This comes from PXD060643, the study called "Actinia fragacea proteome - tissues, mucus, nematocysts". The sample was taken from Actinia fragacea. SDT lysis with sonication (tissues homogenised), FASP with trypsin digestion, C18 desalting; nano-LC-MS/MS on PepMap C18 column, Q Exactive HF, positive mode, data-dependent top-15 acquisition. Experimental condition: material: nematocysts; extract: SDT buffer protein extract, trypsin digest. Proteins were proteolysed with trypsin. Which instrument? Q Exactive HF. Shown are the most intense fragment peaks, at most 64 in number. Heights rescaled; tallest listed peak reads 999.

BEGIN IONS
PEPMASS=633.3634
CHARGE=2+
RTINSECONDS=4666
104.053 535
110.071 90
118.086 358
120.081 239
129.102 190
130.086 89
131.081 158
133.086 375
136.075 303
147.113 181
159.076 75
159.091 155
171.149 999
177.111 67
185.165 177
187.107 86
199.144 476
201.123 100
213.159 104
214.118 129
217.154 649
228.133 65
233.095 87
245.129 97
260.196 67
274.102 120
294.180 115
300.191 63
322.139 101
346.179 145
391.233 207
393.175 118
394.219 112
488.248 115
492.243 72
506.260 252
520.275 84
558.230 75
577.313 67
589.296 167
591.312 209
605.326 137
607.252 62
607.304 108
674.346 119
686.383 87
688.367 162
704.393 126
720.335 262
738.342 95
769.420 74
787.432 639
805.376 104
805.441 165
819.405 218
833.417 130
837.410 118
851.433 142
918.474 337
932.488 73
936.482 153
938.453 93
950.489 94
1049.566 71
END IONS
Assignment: VVTGYALTMLVV (confidence 99%)
Mods: none
Monoisotopic mass: 1264.7101 Da
Error: +1.7 ppm
Explained intensity: 56%
Bonds covered: 9 of 11
Precursor neutral mass: 1264.712 Da
Residues the ladder does not order: G4-Y5
Peak labels: 104.053 imm M | 118.086 y1 | 131.081 int(TG-CO) | 136.075 imm Y | 159.076 int(TG) | 171.149 a2 | 185.165 int(LV-CO) | 199.144 b2 | 201.123 int(VT) | 213.159 int(LV) | 217.154 y2 | 233.095 int(TM) | 245.129 int(ML) | 300.191 b3 | 322.139 int(TGY) | 346.179 int(LTM) | 393.175 int(TGYA) | 520.275 b5 | 591.312 b6 | 686.383 b7-H2O | 704.393 b7 | 787.432 b8-H2O | 805.441 b8 | 918.474 b9-H2O | 936.482 b9 | 1049.566 b10